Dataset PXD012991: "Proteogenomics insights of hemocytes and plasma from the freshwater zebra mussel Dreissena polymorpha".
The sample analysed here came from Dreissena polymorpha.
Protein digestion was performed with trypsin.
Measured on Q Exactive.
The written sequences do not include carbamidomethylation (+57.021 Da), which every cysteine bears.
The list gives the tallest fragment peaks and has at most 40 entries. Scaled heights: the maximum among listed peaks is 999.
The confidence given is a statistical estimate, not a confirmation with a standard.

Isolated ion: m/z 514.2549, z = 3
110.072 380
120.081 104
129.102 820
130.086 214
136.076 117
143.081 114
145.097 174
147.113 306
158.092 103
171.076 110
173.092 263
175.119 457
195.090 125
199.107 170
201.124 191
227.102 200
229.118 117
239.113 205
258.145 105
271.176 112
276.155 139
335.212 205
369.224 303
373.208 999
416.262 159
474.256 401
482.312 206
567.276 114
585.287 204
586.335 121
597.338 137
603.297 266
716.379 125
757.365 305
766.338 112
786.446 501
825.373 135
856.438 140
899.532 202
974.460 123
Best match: NTTHIEEIETPEK (99%)
Chemical formula: C65H105N17O26
Explained intensity: 47%
Protein: Uncharacterized protein (DPMN_124367, A0A9D4GVG5)
Organism: Dreissena polymorpha
Neutral mass: 1539.743 Da
Residues whose order the peaks leave open: N1-I5
Peak identities:
147.11 → y1
276.16 → y2
373.21 → y3
474.26 → y4
603.30 → y5
716.38 → y6
974.46 → y8
825.37 → b7
129.10 → y1-18
130.09 → y1-17
258.15 → y2-18
229.12 → y4-17^2
585.29 → y5-18
110.07 → H immonium